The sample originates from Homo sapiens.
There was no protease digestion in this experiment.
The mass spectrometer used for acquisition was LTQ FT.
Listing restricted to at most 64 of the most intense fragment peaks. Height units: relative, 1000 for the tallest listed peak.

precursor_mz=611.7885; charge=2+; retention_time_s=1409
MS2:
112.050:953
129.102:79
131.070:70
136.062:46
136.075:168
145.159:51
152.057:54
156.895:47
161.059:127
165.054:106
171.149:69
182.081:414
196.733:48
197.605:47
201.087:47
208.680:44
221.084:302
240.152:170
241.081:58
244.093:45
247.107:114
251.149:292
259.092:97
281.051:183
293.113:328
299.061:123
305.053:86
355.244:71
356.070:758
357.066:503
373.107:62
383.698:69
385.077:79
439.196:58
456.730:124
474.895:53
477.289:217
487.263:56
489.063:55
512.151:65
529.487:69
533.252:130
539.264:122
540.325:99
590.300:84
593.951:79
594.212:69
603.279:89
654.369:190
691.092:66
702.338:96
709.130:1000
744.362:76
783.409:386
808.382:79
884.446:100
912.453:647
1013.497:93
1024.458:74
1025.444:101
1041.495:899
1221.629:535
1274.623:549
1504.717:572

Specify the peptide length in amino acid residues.
The peptide is 10 residues long.

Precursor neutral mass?
M = (m/z − 1.00728) × 2 = 1221.562 Da.

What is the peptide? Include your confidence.
VVRNANEEEY
Assignment confidence: 0.99

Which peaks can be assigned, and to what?
136.075 is imm. Y, 171.149 is a2, 182.081 is y1, 293.113 is y2-H2O, 355.244 is b3, 383.698 is b7-NH3++, 456.730 is b8++, 540.325 is b5, 603.279 is parent-NH3++, 654.369 is b6, 783.409 is b7, 912.453 is b8, 1013.497 is a9, 1041.495 is b9